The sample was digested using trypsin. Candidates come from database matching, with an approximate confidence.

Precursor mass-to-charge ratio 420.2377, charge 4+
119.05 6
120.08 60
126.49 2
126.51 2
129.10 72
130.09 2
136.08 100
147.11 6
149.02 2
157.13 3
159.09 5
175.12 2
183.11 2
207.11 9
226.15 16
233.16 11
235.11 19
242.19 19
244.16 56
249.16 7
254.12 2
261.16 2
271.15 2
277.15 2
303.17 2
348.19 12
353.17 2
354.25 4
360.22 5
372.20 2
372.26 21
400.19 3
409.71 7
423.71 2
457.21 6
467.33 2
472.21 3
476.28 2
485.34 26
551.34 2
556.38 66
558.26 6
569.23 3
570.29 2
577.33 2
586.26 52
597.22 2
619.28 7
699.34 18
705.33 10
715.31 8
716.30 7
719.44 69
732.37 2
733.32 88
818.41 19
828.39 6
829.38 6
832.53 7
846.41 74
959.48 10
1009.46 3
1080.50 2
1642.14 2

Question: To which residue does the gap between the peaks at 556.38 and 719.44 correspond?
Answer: Here the gap is 163.06, a match for tyrosine (Y) with its residue mass of 163.06.

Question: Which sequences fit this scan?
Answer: INREGEFLYALKPK 99%

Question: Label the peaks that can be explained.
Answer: 147.11 y1, 244.16 y2, 372.26 y3, 485.34 y4, 556.38 y5, 719.44 y6, 360.22 y6++, 832.53 y7, 570.29 b5, 699.34 b6, 846.41 b7, 423.71 b7++, 959.48 b8, 129.10 y1-H2O, 130.09 y1-NH3, 226.15 y2-H2O, 354.25 y3-H2O, 467.33 y4-H2O, 828.39 b7-H2O, 829.38 b7-NH3, 818.41 a7, 207.11 internal-YA-CO, 233.16 internal-FL-CO, 235.11 internal-YA, 242.19 internal-LK, 249.16 internal-LY-CO, 261.16 internal-FL, 271.15 internal-NR, 277.15 internal-LY, 348.19 internal-LYA, 400.19 internal-NRE, 457.21 internal-NREG, 472.21 internal-REGE, 476.28 internal-YALK, 120.08 imm(F), 136.08 imm(Y)

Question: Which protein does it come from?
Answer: Vacuolar protein sorting-associated protein (SMACR_09548, A0A8S8ZY54), residues 1997 to 2010.

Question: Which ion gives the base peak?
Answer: m/z 136.08 is labelled imm(Y), which refers to the immonium ion of tyrosine.